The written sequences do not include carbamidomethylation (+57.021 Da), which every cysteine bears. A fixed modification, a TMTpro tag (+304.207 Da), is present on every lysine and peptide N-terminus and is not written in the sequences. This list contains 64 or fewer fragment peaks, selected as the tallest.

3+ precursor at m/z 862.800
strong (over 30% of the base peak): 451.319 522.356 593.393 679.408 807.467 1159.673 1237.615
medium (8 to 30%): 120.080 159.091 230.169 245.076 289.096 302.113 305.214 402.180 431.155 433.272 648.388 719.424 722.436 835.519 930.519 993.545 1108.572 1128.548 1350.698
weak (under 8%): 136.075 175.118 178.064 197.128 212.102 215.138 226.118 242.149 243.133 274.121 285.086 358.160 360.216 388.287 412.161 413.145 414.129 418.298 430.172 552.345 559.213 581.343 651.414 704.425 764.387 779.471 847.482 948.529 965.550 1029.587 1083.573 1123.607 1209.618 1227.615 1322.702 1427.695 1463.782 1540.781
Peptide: QFVQWDELLCQLEAAK
Probability correct: 0.99
Modified residues: only the fixed ones
Calculated mass: 2585.3809 Da
Explained intensity: 78%
Source protein: Dynactin subunit 3 (Dctn3, Q9Z0Y1)
Location: 164-179
Organism: Mus musculus
Precursor neutral mass: 2585.378 Da
Stretches of unproven order: F2-V3, C10-Q11
Labelled peaks: [(120.080, "immonium F"), (159.091, "immonium W"), (215.138, "int(EL-CO)"), (242.149, "int(QL)"), (243.133, "int(EL)"), (245.076, "int(DE)"), (274.121, "int(LC)"), (289.096, "int(CQ)"), (302.113, "int(WD)"), (305.214, "intact tag"), (358.160, "int(DEL)"), (402.180, "int(LCQ)"), (413.145, "int(WDE-H2O)"), (430.172, "int(QWD)"), (431.155, "int(WDE)"), (433.272, "b1+"), (451.319, "y1+"), (522.356, "y2+"), (552.345, "a2+"), (559.213, "int(QWDE)"), (593.393, "y3+"), (651.414, "a3+"), (679.408, "b3+"), (704.425, "y4-H2O+"), (722.436, "y4+"), (779.471, "a4+"), (807.467, "b4+"), (835.519, "y5+"), (965.550, "a5+"), (993.545, "b5+"), (1108.572, "b6+"), (1123.607, "y7+"), (1209.618, "a7+"), (1237.615, "b7+"), (1322.702, "a8+"), (1350.698, "b8+"), (1463.782, "b9+")]

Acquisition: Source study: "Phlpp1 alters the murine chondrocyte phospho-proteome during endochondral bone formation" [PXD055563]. Organism(s): Mus musculus. Recorded for this sample: material: chondrocytes; extract: total protein (unenriched); fraction: 12. The digest was prepared with trypsin. Run on Orbitrap Fusion Lumos.